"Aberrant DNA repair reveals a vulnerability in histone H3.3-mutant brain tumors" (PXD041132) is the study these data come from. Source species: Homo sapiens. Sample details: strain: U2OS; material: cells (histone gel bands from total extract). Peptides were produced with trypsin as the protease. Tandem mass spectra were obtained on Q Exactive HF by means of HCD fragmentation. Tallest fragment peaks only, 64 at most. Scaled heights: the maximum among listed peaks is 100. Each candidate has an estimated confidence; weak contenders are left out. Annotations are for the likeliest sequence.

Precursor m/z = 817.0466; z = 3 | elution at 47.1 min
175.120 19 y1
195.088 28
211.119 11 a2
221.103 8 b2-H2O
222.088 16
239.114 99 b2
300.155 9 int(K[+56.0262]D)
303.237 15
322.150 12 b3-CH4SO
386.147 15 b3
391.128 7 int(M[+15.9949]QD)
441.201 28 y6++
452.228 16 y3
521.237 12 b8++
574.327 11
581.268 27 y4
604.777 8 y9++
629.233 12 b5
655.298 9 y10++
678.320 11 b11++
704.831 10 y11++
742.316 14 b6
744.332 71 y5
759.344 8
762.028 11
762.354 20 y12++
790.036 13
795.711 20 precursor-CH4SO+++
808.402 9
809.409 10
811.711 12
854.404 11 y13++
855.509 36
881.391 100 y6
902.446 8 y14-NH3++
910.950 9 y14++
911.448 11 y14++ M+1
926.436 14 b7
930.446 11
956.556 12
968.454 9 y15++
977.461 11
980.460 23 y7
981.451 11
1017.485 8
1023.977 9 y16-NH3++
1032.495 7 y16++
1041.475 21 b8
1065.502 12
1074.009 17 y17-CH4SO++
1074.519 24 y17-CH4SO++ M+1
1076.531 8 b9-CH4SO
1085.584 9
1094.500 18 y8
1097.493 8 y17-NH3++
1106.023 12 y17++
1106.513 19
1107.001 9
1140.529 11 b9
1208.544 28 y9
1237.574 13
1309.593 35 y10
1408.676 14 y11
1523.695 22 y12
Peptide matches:
1. THM[+15.9949]QDLK[+56.0262]DVTNNVHYENYR, 90%
Modified residues: oxidation on M3 and propionylation on K7 | Theoretical neutral mass: 2448.1128 Da | Precursor error: +2.1 ppm | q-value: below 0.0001 | Source protein: Septin-7 (SEPTIN7, Q16181) | Protein positions: 292-310 | Observed mass: 2448.118 Da | Order not shown by the fragments: T1-H2, N17-Y18